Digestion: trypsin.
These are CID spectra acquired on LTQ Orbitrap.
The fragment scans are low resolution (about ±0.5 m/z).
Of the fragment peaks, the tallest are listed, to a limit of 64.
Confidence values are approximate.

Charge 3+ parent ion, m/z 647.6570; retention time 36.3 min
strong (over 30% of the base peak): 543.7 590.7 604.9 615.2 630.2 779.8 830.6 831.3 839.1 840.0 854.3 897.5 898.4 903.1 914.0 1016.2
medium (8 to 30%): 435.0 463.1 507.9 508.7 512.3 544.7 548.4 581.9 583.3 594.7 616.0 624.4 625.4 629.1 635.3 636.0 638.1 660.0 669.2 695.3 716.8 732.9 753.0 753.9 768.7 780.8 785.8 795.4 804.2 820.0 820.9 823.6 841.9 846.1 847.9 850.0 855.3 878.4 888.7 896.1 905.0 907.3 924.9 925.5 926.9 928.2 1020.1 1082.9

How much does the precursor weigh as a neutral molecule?
1939.949 Da; that is (m/z − 1.00728) times 3.

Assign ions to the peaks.
y6	638.1
y8	854.3
y9++	463.1
b4	435.0
b9	846.1
b10	903.1
b11	1016.2
b11++	508.7
b13++	594.7
b19++	897.5
b6 or y12++	604.9
y8 isotope	855.3

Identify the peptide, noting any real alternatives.
MMATGIAGIGLATDSM[Oxidation]SAVK (99%)

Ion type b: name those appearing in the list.
b4, b9, b10, b11, b13 and b19.

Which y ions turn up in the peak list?
y6, y8 and y9.

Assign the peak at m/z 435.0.
That peak, m/z 435.0, is b4: the first 4 residues (MMAT), charge 1+.